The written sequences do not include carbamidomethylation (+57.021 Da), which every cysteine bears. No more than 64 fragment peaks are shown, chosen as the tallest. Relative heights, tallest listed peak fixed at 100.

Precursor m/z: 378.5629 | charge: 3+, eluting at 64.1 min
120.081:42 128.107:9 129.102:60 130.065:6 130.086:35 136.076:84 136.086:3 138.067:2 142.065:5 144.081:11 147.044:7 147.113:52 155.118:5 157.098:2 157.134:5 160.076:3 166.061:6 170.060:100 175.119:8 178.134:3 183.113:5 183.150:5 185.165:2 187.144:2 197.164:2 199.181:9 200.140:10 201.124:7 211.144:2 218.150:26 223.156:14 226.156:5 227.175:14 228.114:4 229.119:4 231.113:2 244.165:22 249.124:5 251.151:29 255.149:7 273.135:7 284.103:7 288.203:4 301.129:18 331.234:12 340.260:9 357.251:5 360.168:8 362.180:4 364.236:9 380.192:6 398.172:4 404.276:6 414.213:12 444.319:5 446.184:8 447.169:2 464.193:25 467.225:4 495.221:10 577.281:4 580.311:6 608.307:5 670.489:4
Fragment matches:
129.10 → y1-H2O
130.09 → y1-NH3
136.08 → immonium Y
147.11 → y1
200.14 → y2-H2O
201.12 → y2-NH3
218.15 → y2
331.23 → y3
340.26 → int(LIL)
364.24 → int(HLI)
404.28 → y7 2+
414.21 → int(YHL)
444.32 → y4
446.18 → b3-H2O
464.19 → b3
577.28 → b4
670.49 → y6
Best hit: YYHLILLAK 0.99
Modified residues: none; Chemical formula: C57H88N12O12; Calculated mass: 1132.6645 Da; Precursor mass error: +2.1 ppm; Bonds covered: 7 of 8; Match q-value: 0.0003; Species: Treponema denticola; Order not fixed by the main ion series: none

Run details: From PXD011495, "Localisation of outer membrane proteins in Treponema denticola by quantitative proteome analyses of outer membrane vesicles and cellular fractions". The sample was taken from Treponema denticola ATCC 35405. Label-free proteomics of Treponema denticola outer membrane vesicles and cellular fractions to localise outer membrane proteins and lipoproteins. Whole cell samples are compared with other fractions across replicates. Sample conditions: strain: ATCC 35405. Proteins were subjected to digestion with trypsin. Acquired on Q Exactive with HCD.